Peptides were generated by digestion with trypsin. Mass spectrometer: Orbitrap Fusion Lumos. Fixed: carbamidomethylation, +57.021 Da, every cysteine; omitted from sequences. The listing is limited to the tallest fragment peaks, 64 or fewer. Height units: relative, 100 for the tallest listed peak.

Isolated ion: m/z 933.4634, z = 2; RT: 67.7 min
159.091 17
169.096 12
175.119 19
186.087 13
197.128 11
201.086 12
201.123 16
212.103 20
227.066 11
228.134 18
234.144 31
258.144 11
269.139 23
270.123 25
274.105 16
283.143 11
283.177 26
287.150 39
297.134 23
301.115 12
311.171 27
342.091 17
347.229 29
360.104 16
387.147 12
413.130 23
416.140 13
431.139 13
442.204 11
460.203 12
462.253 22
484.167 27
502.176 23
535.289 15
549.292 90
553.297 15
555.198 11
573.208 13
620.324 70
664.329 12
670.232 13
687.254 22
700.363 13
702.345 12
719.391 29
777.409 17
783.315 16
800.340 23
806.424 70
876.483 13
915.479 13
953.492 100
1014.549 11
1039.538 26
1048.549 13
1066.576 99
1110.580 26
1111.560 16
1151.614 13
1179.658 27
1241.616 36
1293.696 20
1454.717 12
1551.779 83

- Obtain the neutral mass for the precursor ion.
  1864.912 Da, found by subtracting 1.00728 from the m/z and multiplying the difference by 2.

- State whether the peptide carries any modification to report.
  No reportable modification.

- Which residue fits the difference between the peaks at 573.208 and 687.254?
  A difference of 114.046 is observed; it matches asparagine (N), residue mass 114.043.

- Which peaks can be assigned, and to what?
  186.087 = internal AN | 201.086 = internal AE | 201.123 = internal LS | 228.134 = internal NI | 234.144 = y(2) | 258.144 = internal SVA | 274.105 = internal ASD | 301.115 = internal DAN | 342.091 = internal EDD-H2O | 347.229 = y(3) | 360.104 = internal EDD | 387.147 = b(4) | 416.140 = internal DDAN | 431.139 = internal AEDD | 462.253 = y(4) | 484.167 = b(5)-H2O | 502.176 = b(5) | 549.292 = y(5) | 555.198 = b(6)-H2O | 573.208 = b(6) | 620.324 = y(6) | 670.232 = b(7)-NH3 | 687.254 = b(7) | 719.391 = y(7) | 783.315 = b(8)-NH3 | 800.340 = b(8) | 806.424 = y(8) | 953.492 = y(9) | 1066.576 = y(10) | 1179.658 = y(11) | 1293.696 = y(12)

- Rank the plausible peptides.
  AAEDDANILFSVASDLSK
Confidence: 0.99

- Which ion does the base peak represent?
  m/z 953.492 is identified as y(9), representing the last 9 residues (FSVASDLSK), charge 1+.

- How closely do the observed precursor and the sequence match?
  The m/z calculates to 933.4600, so the error is +3.6 ppm.